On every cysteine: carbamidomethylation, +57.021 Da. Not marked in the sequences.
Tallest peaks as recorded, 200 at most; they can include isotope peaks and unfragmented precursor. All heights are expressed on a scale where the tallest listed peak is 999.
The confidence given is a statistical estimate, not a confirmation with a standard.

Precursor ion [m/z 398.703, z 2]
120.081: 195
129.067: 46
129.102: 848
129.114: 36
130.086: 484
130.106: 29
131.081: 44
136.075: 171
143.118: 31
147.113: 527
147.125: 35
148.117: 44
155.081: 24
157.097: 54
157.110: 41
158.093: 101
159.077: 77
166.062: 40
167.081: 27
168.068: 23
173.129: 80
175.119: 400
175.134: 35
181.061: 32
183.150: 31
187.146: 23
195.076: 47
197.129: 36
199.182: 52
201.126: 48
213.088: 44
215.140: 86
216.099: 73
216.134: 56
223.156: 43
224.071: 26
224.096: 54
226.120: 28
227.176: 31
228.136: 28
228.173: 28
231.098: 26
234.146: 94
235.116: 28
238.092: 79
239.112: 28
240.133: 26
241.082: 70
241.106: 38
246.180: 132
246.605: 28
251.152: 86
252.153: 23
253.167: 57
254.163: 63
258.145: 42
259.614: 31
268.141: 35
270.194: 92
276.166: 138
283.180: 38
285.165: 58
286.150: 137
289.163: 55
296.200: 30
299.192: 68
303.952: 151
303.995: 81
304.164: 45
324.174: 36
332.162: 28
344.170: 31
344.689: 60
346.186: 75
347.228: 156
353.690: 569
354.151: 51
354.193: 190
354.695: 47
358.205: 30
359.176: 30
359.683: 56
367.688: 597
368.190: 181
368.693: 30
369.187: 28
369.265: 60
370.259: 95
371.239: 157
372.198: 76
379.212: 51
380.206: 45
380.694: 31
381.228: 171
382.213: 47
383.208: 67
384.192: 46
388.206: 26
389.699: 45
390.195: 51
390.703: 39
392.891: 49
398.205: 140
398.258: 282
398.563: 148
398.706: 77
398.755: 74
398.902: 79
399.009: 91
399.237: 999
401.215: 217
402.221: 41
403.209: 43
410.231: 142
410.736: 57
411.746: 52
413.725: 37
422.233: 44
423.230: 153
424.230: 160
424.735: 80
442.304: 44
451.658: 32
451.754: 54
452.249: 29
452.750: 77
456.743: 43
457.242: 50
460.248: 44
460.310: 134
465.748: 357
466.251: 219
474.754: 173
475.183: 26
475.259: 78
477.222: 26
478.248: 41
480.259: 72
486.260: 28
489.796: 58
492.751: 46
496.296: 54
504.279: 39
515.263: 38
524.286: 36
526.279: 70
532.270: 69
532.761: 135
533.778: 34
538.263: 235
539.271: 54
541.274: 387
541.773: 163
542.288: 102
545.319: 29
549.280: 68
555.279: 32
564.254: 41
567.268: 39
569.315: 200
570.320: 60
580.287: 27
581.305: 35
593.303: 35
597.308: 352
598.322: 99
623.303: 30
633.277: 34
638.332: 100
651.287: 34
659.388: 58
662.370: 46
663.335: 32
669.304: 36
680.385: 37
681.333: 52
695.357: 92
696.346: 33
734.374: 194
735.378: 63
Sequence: TGGTTFGR [probable, 90%]
PTMs: none; Chemical formula: C33H53N11O12; Calculated mass: 795.3875 Da; Matched intensity: 8%; Backbone bonds with an ion: 6 of 7
Peaks accounted for: 175.119: y1, 379.212: y3, 480.259: y4, 581.305: y5, 638.332: y6, 695.357: y7, 159.077: b2, 216.099: b3, 157.110: y1-H2O, 158.093: y1-NH3, 131.081: a2, 389.699: precursor-H2O++, 398.706: precursor++, 120.081: imm(F), 129.114: imm(R)

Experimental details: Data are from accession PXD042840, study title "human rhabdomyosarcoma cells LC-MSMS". The material is from Homo sapiens. Recorded for this sample: strain: RD cell line; EV-A71 strain H; material: cells; medium: DMEM with 2% FBS; treatment: EV-A71 infection + Pien Tze Huang; dose: 20 µg/mL Pien Tze Huang; MOI 0.01; time: 24 h. The peptides come from proteins digested with trypsin. MS instrument: Q Exactive HF | fragmentation: HCD.